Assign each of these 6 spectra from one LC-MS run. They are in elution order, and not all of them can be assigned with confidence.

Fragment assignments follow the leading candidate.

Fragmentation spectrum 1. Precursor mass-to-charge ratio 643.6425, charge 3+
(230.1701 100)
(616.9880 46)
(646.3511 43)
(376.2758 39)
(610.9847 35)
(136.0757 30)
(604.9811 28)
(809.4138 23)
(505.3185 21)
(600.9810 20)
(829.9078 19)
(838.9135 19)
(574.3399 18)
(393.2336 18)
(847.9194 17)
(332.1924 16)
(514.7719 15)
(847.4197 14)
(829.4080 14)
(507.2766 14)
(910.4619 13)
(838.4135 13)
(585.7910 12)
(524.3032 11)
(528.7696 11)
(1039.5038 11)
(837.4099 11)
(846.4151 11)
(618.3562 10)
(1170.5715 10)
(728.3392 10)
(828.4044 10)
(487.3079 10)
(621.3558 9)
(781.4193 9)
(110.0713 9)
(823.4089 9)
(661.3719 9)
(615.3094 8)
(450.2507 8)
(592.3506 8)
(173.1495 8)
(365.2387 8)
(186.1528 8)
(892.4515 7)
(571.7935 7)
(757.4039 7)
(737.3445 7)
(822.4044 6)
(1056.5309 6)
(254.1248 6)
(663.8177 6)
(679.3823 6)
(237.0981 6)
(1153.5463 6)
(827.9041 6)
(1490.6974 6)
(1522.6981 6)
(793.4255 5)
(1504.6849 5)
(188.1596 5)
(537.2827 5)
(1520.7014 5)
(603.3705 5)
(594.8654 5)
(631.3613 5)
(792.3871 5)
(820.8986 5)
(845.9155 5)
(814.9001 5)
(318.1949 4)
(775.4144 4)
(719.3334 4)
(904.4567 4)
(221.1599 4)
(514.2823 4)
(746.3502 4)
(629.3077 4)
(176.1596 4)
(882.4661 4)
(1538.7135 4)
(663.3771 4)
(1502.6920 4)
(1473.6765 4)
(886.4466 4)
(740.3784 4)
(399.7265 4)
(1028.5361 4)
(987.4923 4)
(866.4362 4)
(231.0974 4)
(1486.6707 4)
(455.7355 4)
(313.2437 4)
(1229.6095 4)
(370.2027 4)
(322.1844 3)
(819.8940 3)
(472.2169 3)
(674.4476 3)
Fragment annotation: 136.0757 (imm Y), 230.1701 (whole tag), 332.1924 (b3++), 365.2387 (a1+), 376.2758 (y1+), 393.2336 (b1+), 455.7355 (b5-NH3++), 487.3079 (y2-H2O+), 505.3185 (y2+), 507.2766 (b2+), 528.7696 (b6++), 574.3399 (y3-H3PO4+), 585.7910 (b7++), 610.9847 (p-H3PO4+++), 629.3077 (b8++), 646.3511 (b3-NH3+), 661.3719 (y4-H3PO4+), 663.3771 (b3+), 663.8177 (b9-H3PO4++), 728.3392 (b10-H3PO4++), 775.4144 (y5-H3PO4+), 809.4138 (b4-NH3+), 904.4567 (y6-H3PO4+), 910.4619 (b5-NH3+), 1028.5361 (a6+), 1039.5038 (b6-NH3+), 1056.5309 (b6+), 1153.5463 (b7-NH3+), 1170.5715 (b7+)
First choice: (+229.16)-YNRYTENSS(+79.97)EK(+229.16)
How sure: 80%
Other possibilities: (+229.16)-YNRYTENS(+79.97)SEK(+229.16) (20%)
The peaks do not settle the modification site.

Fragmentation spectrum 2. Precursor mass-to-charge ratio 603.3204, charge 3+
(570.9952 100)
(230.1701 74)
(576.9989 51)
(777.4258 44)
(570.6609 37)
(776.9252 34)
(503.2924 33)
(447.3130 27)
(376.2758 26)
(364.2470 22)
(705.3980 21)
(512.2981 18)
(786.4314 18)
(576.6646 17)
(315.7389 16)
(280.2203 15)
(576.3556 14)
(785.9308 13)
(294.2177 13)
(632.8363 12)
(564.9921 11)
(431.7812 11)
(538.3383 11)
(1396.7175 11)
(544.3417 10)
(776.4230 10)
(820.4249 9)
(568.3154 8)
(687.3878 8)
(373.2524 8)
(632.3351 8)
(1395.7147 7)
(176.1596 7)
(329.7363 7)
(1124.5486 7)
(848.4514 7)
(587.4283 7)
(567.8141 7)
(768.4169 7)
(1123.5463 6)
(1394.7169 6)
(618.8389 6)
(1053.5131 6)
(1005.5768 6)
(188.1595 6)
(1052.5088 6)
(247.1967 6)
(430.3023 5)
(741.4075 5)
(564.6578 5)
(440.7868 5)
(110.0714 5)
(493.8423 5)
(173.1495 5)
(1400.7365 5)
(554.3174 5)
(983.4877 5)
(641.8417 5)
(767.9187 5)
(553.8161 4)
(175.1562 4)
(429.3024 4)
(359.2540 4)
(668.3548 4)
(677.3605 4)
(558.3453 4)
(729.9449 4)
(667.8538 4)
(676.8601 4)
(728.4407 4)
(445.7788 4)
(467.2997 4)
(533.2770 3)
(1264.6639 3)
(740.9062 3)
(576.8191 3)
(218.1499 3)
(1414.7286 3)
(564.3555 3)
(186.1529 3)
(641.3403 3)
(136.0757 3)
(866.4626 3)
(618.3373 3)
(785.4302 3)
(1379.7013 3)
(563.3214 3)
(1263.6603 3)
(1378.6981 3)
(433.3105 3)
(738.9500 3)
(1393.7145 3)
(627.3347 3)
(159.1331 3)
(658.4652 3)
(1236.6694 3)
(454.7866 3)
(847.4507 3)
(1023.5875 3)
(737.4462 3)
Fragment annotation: 136.0757 (imm Y), 230.1701 (whole tag), 294.2177 (b1++), 329.7363 (b2++), 364.2470 (b3-H3PO4++), 376.2758 (y1+), 429.3024 (y2-H2O+), 445.7788 (b4-H3PO4++), 447.3130 (y2+), 503.2924 (b5-H3PO4++), 558.3453 (y3-H2O+), 567.8141 (b6-H3PO4++), 568.3154 (b6-H3PO4++ iso1), 570.6609 (p-H3PO4+++), 576.3556 (y3+), 587.4283 (b1+), 632.3351 (b7-H3PO4++), 632.8363 (b7-H3PO4++ iso1), 658.4652 (b2+), 667.8538 (b8-H3PO4++), 668.3548 (b8-H3PO4++ iso1), 687.3878 (y4-H2O+), 705.3980 (y4+), 820.4249 (y5+), 983.4877 (y6+), 1005.5768 (b5-H3PO4+), 1052.5088 (y7-H3PO4+), 1053.5131 (y7-H3PO4+ iso1), 1123.5463 (y8-H3PO4+), 1124.5486 (y8-H3PO4+ iso1), 1263.6603 (b7-H3PO4+), 1264.6639 (b7-H3PO4+ iso1)
First choice: (+229.16)-K(+229.16)AS(+79.97)YDEEAK(+229.16)
How sure: 99%
Other possibilities: none found
Mods: a TMT 6/10/11-plex tag on the N-terminus, a TMT 6/10/11-plex tag on K1, phosphorylation on S3 and a TMT 6/10/11-plex tag on K9 | Formula: C68[13C]12H130N14[15N]3O27P | Bonds covered: 8 of 8

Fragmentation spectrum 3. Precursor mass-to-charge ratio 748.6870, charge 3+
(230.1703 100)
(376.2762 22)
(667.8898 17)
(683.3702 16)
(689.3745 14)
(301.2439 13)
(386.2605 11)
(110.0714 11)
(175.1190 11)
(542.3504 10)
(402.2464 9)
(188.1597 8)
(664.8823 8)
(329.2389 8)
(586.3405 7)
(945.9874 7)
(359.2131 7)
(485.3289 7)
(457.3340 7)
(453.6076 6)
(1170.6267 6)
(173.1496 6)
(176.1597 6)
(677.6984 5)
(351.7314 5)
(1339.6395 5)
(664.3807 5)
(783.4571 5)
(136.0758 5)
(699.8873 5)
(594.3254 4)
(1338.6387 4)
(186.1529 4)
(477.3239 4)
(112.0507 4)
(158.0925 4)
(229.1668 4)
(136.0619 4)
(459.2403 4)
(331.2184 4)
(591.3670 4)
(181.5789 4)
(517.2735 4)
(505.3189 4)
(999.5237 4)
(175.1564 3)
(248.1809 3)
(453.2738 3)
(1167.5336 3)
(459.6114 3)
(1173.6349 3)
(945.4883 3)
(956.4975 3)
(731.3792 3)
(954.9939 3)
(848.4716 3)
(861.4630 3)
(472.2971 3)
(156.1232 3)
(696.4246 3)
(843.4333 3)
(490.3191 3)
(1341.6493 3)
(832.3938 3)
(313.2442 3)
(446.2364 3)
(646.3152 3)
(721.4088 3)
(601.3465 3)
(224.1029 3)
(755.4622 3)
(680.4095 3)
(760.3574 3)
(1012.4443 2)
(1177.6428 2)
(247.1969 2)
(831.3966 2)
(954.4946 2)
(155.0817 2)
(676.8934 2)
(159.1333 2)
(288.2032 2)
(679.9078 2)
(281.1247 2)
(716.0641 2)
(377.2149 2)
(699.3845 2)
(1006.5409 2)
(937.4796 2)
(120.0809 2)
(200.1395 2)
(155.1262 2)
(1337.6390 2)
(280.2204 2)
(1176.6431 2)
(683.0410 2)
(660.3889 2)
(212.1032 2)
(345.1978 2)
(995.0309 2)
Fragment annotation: 136.0758 (imm Y), 230.1703 (whole tag), 331.2184 (a1+), 359.2131 (b1+), 376.2762 (y1+), 472.2971 (b2+), 477.3239 (y2+), 586.3405 (b3+), 591.3670 (y3+), 594.3254 (b8-H3PO4++), 660.3889 (y4-H3PO4+), 848.4716 (b5+), 861.4630 (y6-H3PO4+), 945.4883 (b6-NH3+)
First choice: (+229.16)-ELNYVNS(+79.97)RSNS(+79.97)NTK(+229.16)
How sure: 65%
Other possibilities: (+229.16)-ELNYVNS(+79.97)RS(+79.97)NSNTK(+229.16) (20%); anything else (15%)
The peaks do not settle the modification site.

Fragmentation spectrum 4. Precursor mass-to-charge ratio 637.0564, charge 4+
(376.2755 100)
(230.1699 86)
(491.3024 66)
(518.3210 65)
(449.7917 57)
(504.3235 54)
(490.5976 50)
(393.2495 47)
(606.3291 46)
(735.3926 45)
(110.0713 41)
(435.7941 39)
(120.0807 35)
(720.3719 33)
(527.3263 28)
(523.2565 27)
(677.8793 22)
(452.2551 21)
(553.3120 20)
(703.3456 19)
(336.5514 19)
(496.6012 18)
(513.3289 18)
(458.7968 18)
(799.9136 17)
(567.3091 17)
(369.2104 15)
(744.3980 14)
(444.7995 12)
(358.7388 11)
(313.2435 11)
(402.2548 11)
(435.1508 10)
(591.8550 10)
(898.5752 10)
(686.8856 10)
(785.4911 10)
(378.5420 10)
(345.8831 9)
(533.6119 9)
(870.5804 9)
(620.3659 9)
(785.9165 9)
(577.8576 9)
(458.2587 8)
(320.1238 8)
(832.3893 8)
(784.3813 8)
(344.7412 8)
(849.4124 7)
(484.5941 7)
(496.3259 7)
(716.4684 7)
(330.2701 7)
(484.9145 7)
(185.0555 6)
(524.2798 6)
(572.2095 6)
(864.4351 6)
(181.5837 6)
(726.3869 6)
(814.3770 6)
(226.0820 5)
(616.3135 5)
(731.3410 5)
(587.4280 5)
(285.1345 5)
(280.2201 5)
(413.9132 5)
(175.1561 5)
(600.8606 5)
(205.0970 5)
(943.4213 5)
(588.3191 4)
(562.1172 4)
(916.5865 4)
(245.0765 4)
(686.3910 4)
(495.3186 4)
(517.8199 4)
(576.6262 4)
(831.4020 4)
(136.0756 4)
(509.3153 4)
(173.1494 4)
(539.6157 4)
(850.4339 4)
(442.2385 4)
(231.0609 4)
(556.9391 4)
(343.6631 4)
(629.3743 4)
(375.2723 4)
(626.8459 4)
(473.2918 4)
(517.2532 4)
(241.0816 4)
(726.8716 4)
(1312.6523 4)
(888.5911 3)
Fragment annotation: 110.0713 (imm H), 120.0807 (imm F), 205.0970 (internal FG), 230.1699 (whole tag), 231.0609 (internal DD), 245.0765 (internal DE), 285.1345 (internal HF), 320.1238 (internal FGD), 358.7388 (b2++), 376.2755 (y1+), 378.5420 (b5+++), 393.2495 (b3-H3PO4++), 435.1508 (internal FGDD), 442.2385 (b3++), 449.7917 (b4-H3PO4++), 473.2918 (y2-H2O+), 484.9145 (b8+++), 491.3024 (y2+), 518.3210 (b5-H3PO4++), 523.2565 (b9+++), 567.3091 (b5++), 587.4280 (b1+), 588.3191 (y3-H2O+), 591.8550 (b6-H3PO4++), 606.3291 (y3+), 620.3659 (b7-H3PO4++), 677.8793 (b8-H3PO4++), 703.3456 (y4-NH3+), 716.4684 (b2+), 720.3719 (y4+), 726.8716 (b8++), 735.3926 (b9-H3PO4++), 784.3813 (b9++), 785.4911 (b3-H3PO4+), 799.9136 (b10-H3PO4++), 831.4020 (y5-H2O+), 832.3893 (y5-NH3+), 849.4124 (y5+), 864.4351 (b11-H3PO4++), 898.5752 (b4-H3PO4+)
First choice: (+229.16)-K(+229.16)ES(+79.97)IHFGDDEENDDK(+229.16)
How sure: 99%
Other possibilities: none found
Mods: a TMT 6/10/11-plex tag on the N-terminus, a TMT 6/10/11-plex tag on K1, phosphorylation on S3 and a TMT 6/10/11-plex tag on K15 | Formula: C97[13C]12H169N23[15N]3O41P | Bonds covered: 11 of 14

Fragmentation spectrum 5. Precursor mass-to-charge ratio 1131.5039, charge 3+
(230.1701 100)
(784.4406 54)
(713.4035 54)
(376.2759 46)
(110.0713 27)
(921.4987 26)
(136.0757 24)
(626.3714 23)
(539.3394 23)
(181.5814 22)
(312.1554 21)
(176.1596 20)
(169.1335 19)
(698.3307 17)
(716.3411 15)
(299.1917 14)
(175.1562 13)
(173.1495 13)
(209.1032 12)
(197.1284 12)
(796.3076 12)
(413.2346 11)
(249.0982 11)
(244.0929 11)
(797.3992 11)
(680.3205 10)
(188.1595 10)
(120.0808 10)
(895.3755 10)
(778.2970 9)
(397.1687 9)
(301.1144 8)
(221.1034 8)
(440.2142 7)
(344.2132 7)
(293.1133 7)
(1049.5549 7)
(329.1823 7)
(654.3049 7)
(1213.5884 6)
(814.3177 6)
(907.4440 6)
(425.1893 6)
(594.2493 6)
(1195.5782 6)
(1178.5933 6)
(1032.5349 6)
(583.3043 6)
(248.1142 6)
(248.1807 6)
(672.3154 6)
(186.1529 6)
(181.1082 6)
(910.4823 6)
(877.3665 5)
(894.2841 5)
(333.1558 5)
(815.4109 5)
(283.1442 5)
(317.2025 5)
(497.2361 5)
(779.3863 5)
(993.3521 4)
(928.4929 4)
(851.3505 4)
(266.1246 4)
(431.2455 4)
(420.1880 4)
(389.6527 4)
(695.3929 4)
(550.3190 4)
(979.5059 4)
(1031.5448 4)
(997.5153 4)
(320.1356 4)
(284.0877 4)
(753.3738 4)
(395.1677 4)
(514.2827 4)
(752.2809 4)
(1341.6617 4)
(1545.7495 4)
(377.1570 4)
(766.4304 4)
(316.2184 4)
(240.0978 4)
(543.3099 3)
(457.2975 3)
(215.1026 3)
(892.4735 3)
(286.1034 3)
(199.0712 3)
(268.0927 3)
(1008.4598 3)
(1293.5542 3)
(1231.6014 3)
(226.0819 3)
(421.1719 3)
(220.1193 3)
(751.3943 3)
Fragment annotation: 110.0713 (imm H), 120.0808 (imm F), 136.0757 (imm Y), 169.1335 (internal PV-CO), 181.1082 (internal HA-CO), 197.1284 (internal PV), 209.1032 (internal HA), 215.1026 (internal DV), 230.1701 (whole tag), 266.1246 (internal QH), 293.1133 (internal YE), 317.2025 (b1+), 333.1558 (internal QGF), 376.2759 (y1+), 377.1570 (internal EQH-H2O), 395.1677 (internal EQH), 413.2346 (b2-H2O+), 421.1719 (internal YEQ), 431.2455 (b2+), 440.2142 (internal EPVN), 514.2827 (b3-H3PO4+), 539.3394 (y2+), 594.2493 (b3-H2O+), 626.3714 (y3+), 695.3929 (y4-H2O+), 713.4035 (y4+), 716.3411 (b5-H3PO4+), 766.4304 (y5-H2O+), 784.4406 (y5+), 796.3076 (b5-H2O+), 814.3177 (b5+), 815.4109 (b6-H3PO4+), 895.3755 (b6-H2O+), 921.4987 (y6+), 928.4929 (b7-H3PO4+), 1008.4598 (b7-H2O+), 1031.5448 (y7-H2O+), 1032.5349 (y7-NH3+), 1049.5549 (y7+), 1178.5933 (y8+), 1341.6617 (y9+), 1545.7495 (y11+)
First choice: (+229.16)-SNT(+79.97)SDVLS(+79.97)SEPVNQGFYEQHASSYK(+229.16)
How sure: 25%
Other possibilities: (+229.16)-SNT(+79.97)SDVLSS(+79.97)EPVNQGFYEQHASSYK(+229.16) (20%); (+229.16)-S(+79.97)NTSDVLS(+79.97)SEPVNQGFYEQHASSYK(+229.16) (20%); (+229.16)-S(+79.97)NTSDVLSS(+79.97)EPVNQGFYEQHASSYK(+229.16) (15%); anything else (20%)
The peaks do not settle the modification site.

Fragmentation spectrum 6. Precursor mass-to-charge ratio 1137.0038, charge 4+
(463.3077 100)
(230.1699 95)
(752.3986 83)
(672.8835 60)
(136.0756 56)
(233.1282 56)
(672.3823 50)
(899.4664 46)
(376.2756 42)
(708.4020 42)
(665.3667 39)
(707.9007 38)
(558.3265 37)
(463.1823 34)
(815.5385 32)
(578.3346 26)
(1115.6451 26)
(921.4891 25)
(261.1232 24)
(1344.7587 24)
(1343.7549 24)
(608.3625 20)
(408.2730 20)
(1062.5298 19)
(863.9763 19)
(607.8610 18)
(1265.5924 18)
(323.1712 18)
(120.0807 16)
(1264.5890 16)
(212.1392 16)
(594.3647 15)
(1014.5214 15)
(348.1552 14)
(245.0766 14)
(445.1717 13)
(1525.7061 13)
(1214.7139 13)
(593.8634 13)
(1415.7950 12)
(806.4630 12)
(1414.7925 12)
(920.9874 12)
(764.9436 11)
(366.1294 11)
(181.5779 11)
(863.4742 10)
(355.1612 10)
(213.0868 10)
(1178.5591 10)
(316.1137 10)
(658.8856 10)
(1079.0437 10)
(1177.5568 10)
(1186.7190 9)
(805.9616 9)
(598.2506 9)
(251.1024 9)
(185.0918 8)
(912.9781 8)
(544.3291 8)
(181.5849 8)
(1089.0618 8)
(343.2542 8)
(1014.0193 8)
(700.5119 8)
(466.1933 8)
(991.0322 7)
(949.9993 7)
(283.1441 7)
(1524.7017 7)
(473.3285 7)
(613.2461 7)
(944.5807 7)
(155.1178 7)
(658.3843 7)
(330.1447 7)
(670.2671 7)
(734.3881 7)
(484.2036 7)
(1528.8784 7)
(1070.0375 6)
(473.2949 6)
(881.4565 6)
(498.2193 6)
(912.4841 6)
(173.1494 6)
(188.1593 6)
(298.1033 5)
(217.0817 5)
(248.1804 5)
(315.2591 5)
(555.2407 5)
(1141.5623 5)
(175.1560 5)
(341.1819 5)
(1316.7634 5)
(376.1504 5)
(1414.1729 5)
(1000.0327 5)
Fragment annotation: 120.0807 (imm F), 136.0756 (imm Y), 185.0918 (internal DP-CO), 213.0868 (internal DP), 217.0817 (internal DE-CO), 230.1699 (whole tag), 233.1282 (internal PY-CO), 245.0766 (internal DE), 251.1024 (internal YS), 261.1232 (internal PY), 298.1033 (internal GEE-H2O), 315.2591 (a1+), 316.1137 (internal GEE), 330.1447 (internal PYS-H2O), 343.2542 (b1+), 348.1552 (internal PYS), 366.1294 (internal YSD), 376.1504 (internal DPY), 376.2756 (y1+), 408.2730 (b3++), 463.1823 (internal DPYS), 463.3077 (y2+), 473.2949 (internal K(+229.16)D), 558.3265 (b6++), 578.3346 (y3+), 607.8610 (b7++), 608.3625 (b7++ iso1), 665.3667 (y4+), 672.3823 (b8++), 672.8835 (b8++ iso1), 700.5119 (b2+), 707.9007 (b9++), 708.4020 (b9++ iso1), 734.3881 (y5-H2O+), 752.3986 (y5+), 805.9616 (b11-H3PO4++), 806.4630 (b11-H3PO4++ iso1), 815.5385 (b3+), 863.4742 (b12-H3PO4++), 863.9763 (b12-H3PO4++ iso1), 881.4565 (y6-H2O+), 899.4664 (y6+), 920.9874 (b13-H3PO4++), 921.4891 (b13-H3PO4++ iso1), 944.5807 (b4+), 1014.0193 (b15-H3PO4++), 1014.5214 (b15-H3PO4++ iso1), 1062.5298 (y7+), 1115.6451 (b6+), 1177.5568 (y8+), 1178.5591 (y8+ iso1), 1186.7190 (a7+), 1214.7139 (b7+), 1264.5890 (y9+), 1265.5924 (y9+ iso1), 1343.7549 (b8+), 1344.7587 (b8+ iso1), 1414.7925 (b9+), 1415.7950 (b9+ iso1), 1524.7017 (y11+), 1525.7061 (y11+ iso1)
First choice: (+229.16)-LK(+229.16)DEGNVEALT(+79.97)DDGEEGS(+79.97)IDEADPYSDYFSSDSK(+229.16)
How sure: 90%
Other possibilities: (+229.16)-LK(+229.16)DEGNVEALT(+79.97)DDGEEGSIDEADPY(+79.97)SDYFSSDSK(+229.16) (5%)
The peaks do not settle the modification site.
Mods: a TMT 6/10/11-plex tag on the N-terminus, a TMT 6/10/11-plex tag on K2, phosphorylation on T11, phosphorylation on S18 and a TMT 6/10/11-plex tag on K34 | Formula: C179[13C]12H291N40[15N]3O80P2 | Bonds covered: 18 of 33

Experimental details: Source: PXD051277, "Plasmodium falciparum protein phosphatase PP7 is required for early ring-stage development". Organism: Plasmodium falciparum 3D7. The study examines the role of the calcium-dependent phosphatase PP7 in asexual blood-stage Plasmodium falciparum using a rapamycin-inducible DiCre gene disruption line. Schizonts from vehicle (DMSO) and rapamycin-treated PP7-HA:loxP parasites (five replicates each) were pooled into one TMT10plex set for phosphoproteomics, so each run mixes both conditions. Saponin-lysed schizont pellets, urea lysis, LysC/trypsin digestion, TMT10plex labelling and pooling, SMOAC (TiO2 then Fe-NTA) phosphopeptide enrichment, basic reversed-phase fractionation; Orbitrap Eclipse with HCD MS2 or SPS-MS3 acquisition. Sample details: strain: 3D7 DiCre PP7-HA:loxP; material: schizonts (saponin-lysed parasite pellet); medium: RPMI 1640 with Albumax II in human erythrocytes; extract: SMOAC phosphopeptide enrichment, basic reversed-phase fractionation; tmt channels: vehicle (DMSO) vs rapamycin-induced PP7 disruption, 5 each; fraction: fraction 4. enzyme=trypsin. Recorded with HCD fragmentation (instrument: Orbitrap Eclipse).